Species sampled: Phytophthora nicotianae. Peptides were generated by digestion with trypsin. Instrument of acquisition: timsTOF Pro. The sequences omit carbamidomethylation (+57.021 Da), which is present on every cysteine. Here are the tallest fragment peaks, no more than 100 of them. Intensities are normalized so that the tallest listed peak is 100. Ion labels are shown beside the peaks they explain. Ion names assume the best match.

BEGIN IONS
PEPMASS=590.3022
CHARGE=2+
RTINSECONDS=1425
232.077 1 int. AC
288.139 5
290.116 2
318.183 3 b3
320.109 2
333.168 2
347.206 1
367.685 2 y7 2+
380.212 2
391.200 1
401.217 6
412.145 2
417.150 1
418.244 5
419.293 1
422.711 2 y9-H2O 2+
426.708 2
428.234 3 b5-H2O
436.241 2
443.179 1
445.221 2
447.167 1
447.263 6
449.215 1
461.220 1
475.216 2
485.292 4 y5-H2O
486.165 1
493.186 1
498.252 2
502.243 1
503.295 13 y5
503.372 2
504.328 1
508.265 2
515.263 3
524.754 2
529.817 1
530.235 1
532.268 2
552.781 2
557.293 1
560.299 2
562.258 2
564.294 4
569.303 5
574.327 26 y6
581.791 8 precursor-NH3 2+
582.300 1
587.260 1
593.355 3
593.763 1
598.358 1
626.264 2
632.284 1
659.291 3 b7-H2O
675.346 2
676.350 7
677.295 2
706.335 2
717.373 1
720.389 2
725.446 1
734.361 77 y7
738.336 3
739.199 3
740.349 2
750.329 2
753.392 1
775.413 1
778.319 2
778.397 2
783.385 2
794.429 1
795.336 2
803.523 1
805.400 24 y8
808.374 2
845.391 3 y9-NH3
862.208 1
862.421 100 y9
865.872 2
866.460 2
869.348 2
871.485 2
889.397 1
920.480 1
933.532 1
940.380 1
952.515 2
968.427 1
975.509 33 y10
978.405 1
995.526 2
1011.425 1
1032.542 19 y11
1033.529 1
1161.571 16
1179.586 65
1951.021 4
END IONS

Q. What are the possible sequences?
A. FGLGACAGASLR
Confidence: 99%